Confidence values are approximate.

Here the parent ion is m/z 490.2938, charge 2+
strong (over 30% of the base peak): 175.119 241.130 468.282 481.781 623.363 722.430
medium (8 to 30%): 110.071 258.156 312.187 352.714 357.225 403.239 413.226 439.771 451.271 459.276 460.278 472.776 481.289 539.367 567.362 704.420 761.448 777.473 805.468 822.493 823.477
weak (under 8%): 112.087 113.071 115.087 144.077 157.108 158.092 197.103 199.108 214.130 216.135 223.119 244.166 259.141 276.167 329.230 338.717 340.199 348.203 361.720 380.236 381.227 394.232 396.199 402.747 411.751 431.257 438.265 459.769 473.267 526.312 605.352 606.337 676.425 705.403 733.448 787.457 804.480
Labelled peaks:
y1+ +R: 175.12
y2+ +T: 276.17
y3+ +H: 413.23
y4+ +L: 526.31
y5+ +P: 623.36
y5++: 312.19
y6+ +V: 722.43
y6++: 361.72
y7++ +R: 439.77
b2+ +TR: 258.16
b3+ +V: 357.23
b5+ +PL: 567.36
b6+ +H: 704.42
b6++: 352.71
b7+ +T: 805.47
b7++: 403.24
y1-H2O+: 157.11
y1-NH3+: 158.09
y2-NH3+: 259.14
y3-NH3+: 396.20
y5-H2O+: 605.35
y5-NH3+: 606.34
y6-NH3+: 705.40
y7-NH3++: 431.26
b2-NH3+: 241.13
b3-NH3+: 340.20
b7-H2O+: 787.46
b7-H2O++: 394.23
a3+: 329.23
a5+: 539.37
a6+: 676.43
a7+: 777.47
parent-H2O++: 481.29
parent-NH3++: 481.78
internal PLH: 348.20
immonium H: 110.07
immonium R-NH3: 112.09
Suggested sequence: TRVPLHTR
Assignment confidence: 99%
PTMs: none
Calculated monoisotopic mass: 978.5723 Da
Share of listed intensity explained: 72%
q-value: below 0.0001

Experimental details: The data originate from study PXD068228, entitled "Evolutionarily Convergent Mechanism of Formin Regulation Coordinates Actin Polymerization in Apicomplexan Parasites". The origin of the sample is Toxoplasma gondii ME49. Experimental condition: strain: ME49; extract: in-gel tryptic digest. Peptides were produced with trypsin as the protease. The instrument used was Orbitrap Eclipse.